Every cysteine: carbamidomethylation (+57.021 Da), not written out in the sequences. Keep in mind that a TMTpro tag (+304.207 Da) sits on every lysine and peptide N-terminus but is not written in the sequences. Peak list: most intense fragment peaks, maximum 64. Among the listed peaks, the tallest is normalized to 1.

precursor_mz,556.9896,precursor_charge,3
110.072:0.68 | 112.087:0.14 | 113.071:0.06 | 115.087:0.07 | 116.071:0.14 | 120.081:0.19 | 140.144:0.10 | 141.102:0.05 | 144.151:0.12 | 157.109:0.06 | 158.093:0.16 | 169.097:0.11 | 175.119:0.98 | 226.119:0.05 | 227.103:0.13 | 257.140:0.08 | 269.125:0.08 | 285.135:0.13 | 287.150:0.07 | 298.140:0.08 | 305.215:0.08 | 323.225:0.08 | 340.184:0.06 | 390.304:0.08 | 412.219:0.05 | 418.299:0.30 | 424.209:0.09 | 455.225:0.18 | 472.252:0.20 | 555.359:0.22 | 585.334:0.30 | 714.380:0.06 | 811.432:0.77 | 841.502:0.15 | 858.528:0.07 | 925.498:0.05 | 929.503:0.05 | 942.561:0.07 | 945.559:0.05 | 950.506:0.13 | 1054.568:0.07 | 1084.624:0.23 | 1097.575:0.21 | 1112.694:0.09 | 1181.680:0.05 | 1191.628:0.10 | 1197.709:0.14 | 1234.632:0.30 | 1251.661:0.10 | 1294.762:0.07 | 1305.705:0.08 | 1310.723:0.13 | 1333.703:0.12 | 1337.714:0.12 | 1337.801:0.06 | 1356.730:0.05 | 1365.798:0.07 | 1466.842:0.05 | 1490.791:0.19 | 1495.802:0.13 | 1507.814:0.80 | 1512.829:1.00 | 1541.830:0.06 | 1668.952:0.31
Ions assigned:
* 110.072 = immonium H
* 112.087 = immonium R-NH3
* 120.081 = immonium F
* 141.102 = int PA-CO
* 157.109 = y1-H2O
* 158.093 = y1-NH3
* 169.097 = int PA
* 175.119 = y1
* 227.103 = int PE
* 257.140 = int HF-CO
* 285.135 = int HF
* 298.140 = int PAE
* 305.215 = intact tag
* 340.184 = int PEL
* 390.304 = a1
* 418.299 = b1
* 455.225 = y4-NH3
* 472.252 = y4
* 555.359 = b2
* 585.334 = y5
* 714.380 = y6
* 811.432 = y7
* 841.502 = b4-NH3
* 858.528 = b4
* 950.506 = y8-NH3
* 1084.624 = b6
* 1097.575 = y9-NH3
* 1197.709 = b7
* 1234.632 = y10-NH3
* 1251.661 = y10
* 1294.762 = b8
* 1337.801 = a9
* 1365.798 = b9
* 1668.952 = parent
Putative peptide: IHFRPELPAER - 99%
PTMs: only the fixed ones | Elemental formula: C70[13C]7H122N20[15N]2O19 | Calculated mass: 1667.9432 Da | Precursor error: +2.2 ppm | Bonds covered: 9 of 10 | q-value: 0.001 | Source protein: Amine oxidase [flavin-containing] A (MAOA, P21397) | Species: Homo sapiens | Order taken from the database: F3-R4

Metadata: Sample organism: Homo sapiens. The proteins underwent trypsin digestion. Tandem mass spectra were obtained on Q Exactive HF-X. The software merged each recognised isotope cluster into one peak at charge 1.